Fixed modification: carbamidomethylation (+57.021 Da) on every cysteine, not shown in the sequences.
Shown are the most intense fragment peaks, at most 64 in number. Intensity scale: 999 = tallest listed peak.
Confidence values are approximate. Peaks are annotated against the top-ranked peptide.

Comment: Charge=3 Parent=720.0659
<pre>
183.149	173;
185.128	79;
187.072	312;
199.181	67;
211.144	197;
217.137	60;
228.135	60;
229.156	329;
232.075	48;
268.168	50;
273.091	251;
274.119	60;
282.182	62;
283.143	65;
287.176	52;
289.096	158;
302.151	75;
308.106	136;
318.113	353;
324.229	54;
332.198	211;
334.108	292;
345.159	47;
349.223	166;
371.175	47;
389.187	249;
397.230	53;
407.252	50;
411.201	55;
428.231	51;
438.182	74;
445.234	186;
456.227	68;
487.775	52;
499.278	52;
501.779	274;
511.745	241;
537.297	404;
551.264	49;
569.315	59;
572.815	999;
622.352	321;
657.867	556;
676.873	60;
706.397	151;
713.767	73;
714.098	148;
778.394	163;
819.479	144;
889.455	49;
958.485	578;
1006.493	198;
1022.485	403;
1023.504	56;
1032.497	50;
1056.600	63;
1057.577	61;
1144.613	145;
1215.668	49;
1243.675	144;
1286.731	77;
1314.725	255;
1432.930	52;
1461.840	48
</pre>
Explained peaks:
int(VAP): 268.168
int(APL): 282.182
int(CAG): 289.096
int(PLL): 324.229
int(LCA): 345.159
b3: 407.252
b7 2+: 445.234
b8 2+: 501.779
b9 2+: 537.297
b10 2+: 572.815
b11 2+: 622.352
b12 2+: 657.867
b13 2+: 706.397
b15 2+: 819.479
b7: 889.455
b10: 1144.613
b11: 1243.675
a12: 1286.731
b12: 1314.725
Plausible peptides: {"IRHPQEQLAAVAPLLCAGIT": "90%"}
Mods: only the fixed ones
Molecular formula: C95H160N28O27S
Theoretical neutral mass: 2157.1728 Da
Mass error: +1.4 ppm
Matched intensity: 41%
Bond coverage: 9 of 19
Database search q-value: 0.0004
Measured neutral mass: 2157.176 Da

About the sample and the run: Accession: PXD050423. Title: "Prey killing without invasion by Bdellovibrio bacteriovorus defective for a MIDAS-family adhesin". The sample: organism: Escherichia coli prey with Bdellovibrio bacteriovorus predator; strain: B. bacteriovorus HD100 Δbd0875 on E. coli S17-1; material: empty bdelloplasts enriched by Percoll gradient; genotype: predator deletion of bd0875 (MIDAS adhesin). The protease used was trypsin. These are HCD spectra acquired on Q Exactive.